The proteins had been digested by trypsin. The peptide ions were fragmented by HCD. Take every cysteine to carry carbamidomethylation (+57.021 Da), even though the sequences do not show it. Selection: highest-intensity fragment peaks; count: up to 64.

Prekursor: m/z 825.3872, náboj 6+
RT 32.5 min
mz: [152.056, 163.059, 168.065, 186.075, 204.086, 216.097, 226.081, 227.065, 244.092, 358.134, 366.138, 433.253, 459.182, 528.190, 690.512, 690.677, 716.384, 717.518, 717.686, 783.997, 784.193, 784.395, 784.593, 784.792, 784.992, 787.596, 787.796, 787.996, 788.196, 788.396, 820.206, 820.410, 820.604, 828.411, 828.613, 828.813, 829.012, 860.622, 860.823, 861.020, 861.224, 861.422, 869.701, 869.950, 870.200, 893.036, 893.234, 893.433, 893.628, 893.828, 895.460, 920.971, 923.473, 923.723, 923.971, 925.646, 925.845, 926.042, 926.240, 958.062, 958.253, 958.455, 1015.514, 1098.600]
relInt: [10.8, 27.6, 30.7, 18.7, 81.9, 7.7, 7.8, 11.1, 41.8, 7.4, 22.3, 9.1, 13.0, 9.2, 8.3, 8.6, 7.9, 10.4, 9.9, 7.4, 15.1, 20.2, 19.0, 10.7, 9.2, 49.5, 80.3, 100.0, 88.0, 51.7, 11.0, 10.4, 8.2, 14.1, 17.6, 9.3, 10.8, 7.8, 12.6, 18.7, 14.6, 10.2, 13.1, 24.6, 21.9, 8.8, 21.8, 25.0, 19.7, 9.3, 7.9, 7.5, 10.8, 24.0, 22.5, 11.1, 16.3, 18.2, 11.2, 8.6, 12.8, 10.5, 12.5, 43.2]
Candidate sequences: no reliable match